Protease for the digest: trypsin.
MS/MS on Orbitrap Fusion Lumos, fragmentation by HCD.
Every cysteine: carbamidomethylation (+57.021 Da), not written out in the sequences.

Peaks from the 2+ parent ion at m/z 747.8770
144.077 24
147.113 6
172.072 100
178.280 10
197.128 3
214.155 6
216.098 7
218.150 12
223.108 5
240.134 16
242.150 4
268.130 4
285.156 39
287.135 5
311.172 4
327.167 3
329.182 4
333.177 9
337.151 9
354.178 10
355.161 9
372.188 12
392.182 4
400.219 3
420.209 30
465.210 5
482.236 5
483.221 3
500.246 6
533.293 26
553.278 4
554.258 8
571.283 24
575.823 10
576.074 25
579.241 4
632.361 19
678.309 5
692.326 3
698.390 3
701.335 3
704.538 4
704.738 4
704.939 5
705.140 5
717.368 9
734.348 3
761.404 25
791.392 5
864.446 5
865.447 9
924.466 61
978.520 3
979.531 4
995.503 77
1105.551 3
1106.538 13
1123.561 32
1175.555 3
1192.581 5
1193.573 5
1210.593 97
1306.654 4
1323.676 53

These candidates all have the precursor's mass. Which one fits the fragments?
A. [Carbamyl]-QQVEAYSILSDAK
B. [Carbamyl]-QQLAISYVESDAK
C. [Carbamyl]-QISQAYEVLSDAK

C. In terms of matched b and y ions, the counts are 7 for A, 6 for B and 18 for C.

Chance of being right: 0.85
Peak annotations:
144.077 → a1+
147.113 → y1+
172.072 → b1+
216.098 → int SQ
218.150 → y2+
268.130 → b2-NH3+
285.156 → b2+
287.135 → int SQA
311.172 → int ISQ-H2O
329.182 → int ISQ
333.177 → y3+
354.178 → b3-H2O+
355.161 → b3-NH3+
372.188 → b3+
392.182 → int YEV
400.219 → int ISQA
420.209 → y4+
482.236 → b4-H2O+
483.221 → b4-NH3+
500.246 → b4+
533.293 → y5+
553.278 → b5-H2O+
554.258 → b5-NH3+
571.283 → b5+
632.361 → y6+
734.348 → b6+
761.404 → y7+
924.466 → y8+
995.503 → y9+
1105.551 → y10-H2O+
1106.538 → y10-NH3+
1123.561 → y10+
1192.581 → y11-H2O+
1193.573 → y11-NH3+
1210.593 → y11+
1306.654 → y12-NH3+
1323.676 → y12+